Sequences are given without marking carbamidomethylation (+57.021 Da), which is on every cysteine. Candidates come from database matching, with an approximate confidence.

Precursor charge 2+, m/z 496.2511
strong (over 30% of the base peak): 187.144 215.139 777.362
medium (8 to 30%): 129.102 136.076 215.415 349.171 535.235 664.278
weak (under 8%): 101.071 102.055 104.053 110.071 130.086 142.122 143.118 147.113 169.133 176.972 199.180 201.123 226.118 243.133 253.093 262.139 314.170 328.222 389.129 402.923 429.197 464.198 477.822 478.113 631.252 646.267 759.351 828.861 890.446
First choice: TLLEADSDK (prob. 0.99)
Modifications: none | Chemical formula: C41H70N10O18 | Explained intensity: 84% | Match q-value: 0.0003 | Source protein: Soluble hydrogenase 42 kD subunit (sll1559, P74281) | Position in protein: 122-130 | Precursor neutral mass: 990.488 Da
Identified fragments: immonium E at 102.06; y1-H2O at 129.10; y1-NH3 at 130.09; y1 at 147.11; a2 at 187.14; b2 at 215.14; LE internal at 243.13; y2 at 262.14; LEA internal at 314.17; b3 at 328.22; y3 at 349.17; ADSD internal at 389.13; LEAD internal at 429.20; y4 at 464.20; y5 at 535.24; y6-H2O at 646.27; y6 at 664.28; y7-H2O at 759.35; y7 at 777.36; y8 at 890.45

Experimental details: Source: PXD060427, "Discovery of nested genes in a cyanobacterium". Organism(s): Synechocystis sp. PCC 6803. Sample conditions: strain: PCC 6803; material: cells; genotype: wild type with plasmid pVZ322S expressing Slr1079-3xFLAG; treatment: bait: Slr1079-3xFLAG; time: 24 h after rhamnose induction; medium: CD medium (high-density cultivation); extract: anti-FLAG co-immunoprecipitation eluate. The digestion used trypsin. Spectrometer: Q Exactive HF. The software merged each recognised isotope cluster into one peak at charge 1.